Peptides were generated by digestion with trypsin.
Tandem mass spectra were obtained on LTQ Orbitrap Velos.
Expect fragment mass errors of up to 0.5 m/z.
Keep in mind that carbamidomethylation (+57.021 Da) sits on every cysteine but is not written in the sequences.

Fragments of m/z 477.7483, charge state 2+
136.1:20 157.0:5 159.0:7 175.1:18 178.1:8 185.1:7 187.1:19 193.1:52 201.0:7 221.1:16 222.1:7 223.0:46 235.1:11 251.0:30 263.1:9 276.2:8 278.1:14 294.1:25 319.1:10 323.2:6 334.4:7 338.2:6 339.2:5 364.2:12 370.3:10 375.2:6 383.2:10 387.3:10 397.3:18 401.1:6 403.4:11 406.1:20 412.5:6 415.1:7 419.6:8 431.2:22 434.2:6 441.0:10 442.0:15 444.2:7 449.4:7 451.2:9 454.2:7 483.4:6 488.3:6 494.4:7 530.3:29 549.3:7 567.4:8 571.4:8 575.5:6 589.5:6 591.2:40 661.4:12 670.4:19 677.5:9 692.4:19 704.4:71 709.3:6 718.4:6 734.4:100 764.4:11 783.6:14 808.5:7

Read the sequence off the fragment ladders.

Since the precursor at m/z 477.7483 has charge 2+, its neutral mass is 953.482 Da.

y fragments, read from the C-terminus, starting with one water and one proton (19.018):
y2 294.1: +275.1 = possibly C(+57.02) + D, or F + K/Q, or K/Q + M(+15.99) (order not shown)
y3 431.2: +137.1 = H
y4 530.3: +99.1 = V
y5 677.5: +147.2 = F
y6 734.4: +56.9 = G
The gap from the last y ion to the whole peptide (MH+) is 220.1, which corresponds to possibly G + Y (order not shown)

b series, read from the N-terminus, beginning at a proton (1.007):
b2 221.1: +220.1 = possibly G + Y (order not shown)
b3 278.1: +57.0 = G
b(n) 661.4: +383.3 = an open gap
b(n) 808.5: +147.1 = F
Going from the last b ion to the whole peptide (MH+ minus water): 128.0 = K/Q

Reading, N- to C-terminus: <gap 220.1>GFVHF(K/Q) (unresolved stretches are given as masses).

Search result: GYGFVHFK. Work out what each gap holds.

- GY: calculated 220.085, observed 220.1
The peptide's calculated mass is 953.476 Da.

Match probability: 99%
Peak labels: 294.1: y2, 431.2: y3, 530.3: y4, 677.5: y5, 734.4: y6, 449.4: y7(2+), 221.1: b2, 278.1: b3, 661.4: b6, 808.5: b7, 276.2: y2-H2O, 193.1: a2, 136.1: immonium Y